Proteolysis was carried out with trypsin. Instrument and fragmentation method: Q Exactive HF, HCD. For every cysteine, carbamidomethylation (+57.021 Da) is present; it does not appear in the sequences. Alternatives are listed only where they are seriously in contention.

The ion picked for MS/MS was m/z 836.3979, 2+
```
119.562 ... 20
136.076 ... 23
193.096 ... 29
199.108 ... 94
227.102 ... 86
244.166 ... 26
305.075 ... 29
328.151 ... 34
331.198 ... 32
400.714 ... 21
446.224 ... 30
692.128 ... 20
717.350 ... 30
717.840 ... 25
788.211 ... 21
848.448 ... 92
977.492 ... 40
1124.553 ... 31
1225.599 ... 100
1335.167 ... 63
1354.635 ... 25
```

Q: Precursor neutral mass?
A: 1670.781 Da; that is (m/z − 1.00728) times 2.

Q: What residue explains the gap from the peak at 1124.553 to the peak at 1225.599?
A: They sit 101.046 apart, and that matches threonine (T) (residue mass 101.048).

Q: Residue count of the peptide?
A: 15 residues in total.

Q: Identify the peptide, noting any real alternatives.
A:
* GYPETFEGFVVDSPK, confident

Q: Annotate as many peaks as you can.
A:
  244.17 y(2)
  331.20 y(3)
  446.22 y(4)
  848.45 y(8)
  977.49 y(9)
  1124.55 y(10)
  1225.60 y(11)
  1354.64 y(12)
  717.35 y(13)-H2O^2
  717.84 y(13)-NH3^2
  193.10 a(2)
  199.11 PE-CO internal
  227.10 PE internal
  328.15 PET internal
  136.08 imm. Y

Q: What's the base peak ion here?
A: Ion y(11) is the peak at m/z 1225.599: the last 11 residues (TFEGFVVDSPK), charge 1+.

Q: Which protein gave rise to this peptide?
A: alcohol dehydrogenase (NADP(+)) (SMACR_03462, A0A8S8ZXN4), residues 2 to 16.